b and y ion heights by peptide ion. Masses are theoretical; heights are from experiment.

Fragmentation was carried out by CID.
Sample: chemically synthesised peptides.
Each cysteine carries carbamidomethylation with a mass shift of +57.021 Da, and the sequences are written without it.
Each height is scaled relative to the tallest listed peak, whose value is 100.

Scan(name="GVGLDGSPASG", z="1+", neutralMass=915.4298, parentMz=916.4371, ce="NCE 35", moz=[327.203, 331.161, 418.193, 442.230, 475.215, 499.251, 586.283, 590.242, 683.336, 703.326, 754.373, 760.347, 841.405, 859.416], height=[2, 57, 10, 8, 20, 4, 100, 16, 6, 16, 57, 69, 75, 2], ion=["b4", "y4", "y5", "b5", "y6", "b6", "b7", "y7", "b8", "y8", "b9", "y9", "b10", "y10"])

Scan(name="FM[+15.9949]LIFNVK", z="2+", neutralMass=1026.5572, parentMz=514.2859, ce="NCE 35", moz=[246.181, 295.111, 360.224, 408.195, 440.752, 507.293, 521.279, 620.377, 668.348, 733.461, 782.391, 880.496, 881.459], height=[2, 35, 5, 24, 7, 26, 2, 33, 2, 100, 1, 4, 4], ion=["y2", "b2", "y3", "b3", "y7++", "y4", "b4", "y5", "b5", "y6", "b6", "y7", "b7"])

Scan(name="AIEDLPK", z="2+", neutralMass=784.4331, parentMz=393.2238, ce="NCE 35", moz=[185.128, 244.166, 314.171, 357.250, 429.198, 472.277, 542.282, 601.319, 714.403], height=[27, 5, 2, 3, 1, 7, 3, 100, 1], ion=["b2", "y2", "b3", "y3", "b4", "y4", "b5", "y5", "y6"])

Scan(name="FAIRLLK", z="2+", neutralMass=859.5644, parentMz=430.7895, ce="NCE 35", moz=[147.113, 219.113, 244.653, 260.197, 301.195, 321.737, 332.197, 357.255, 357.737, 373.281, 488.298, 529.382, 601.382, 642.466, 713.503, 714.466], height=[22, 19, 2, 17, 4, 11, 4, 16, 8, 11, 9, 14, 16, 55, 18, 100], ion=["y1", "b2", "b4++", "y2", "b5++", "y5++", "b3", "y6++", "b6++", "y3", "b4", "y4", "b5", "y5", "y6", "b6"])

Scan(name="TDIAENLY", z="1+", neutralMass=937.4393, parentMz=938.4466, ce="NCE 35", moz=[330.166, 401.203, 409.208, 530.246, 538.251, 609.288, 644.289, 722.372, 757.373], height=[1, 2, 1, 7, 4, 10, 15, 17, 100], ion=["b3", "b4", "y3", "b5", "y4", "y5", "b6", "y6", "b7"])

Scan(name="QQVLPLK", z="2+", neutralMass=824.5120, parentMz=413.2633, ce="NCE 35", moz=[147.113, 257.124, 260.197, 356.193, 357.250, 469.277, 470.334, 569.402, 679.414, 697.461], height=[2, 3, 1, 2, 100, 1, 17, 11, 1, 1], ion=["y1", "b2", "y2", "b3", "y3", "b4", "y4", "y5", "b6", "y6"])

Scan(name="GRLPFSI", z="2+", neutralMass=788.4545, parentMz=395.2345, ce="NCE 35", moz=[132.102, 214.130, 219.134, 327.214, 329.687, 366.202, 366.724, 424.267, 463.255, 571.335, 576.339, 658.367], height=[26, 5, 50, 11, 28, 4, 7, 2, 10, 72, 6, 100], ion=["y1", "b2", "y2", "b3", "b6++", "y3", "y6++", "b4", "y4", "b5", "y5", "b6"])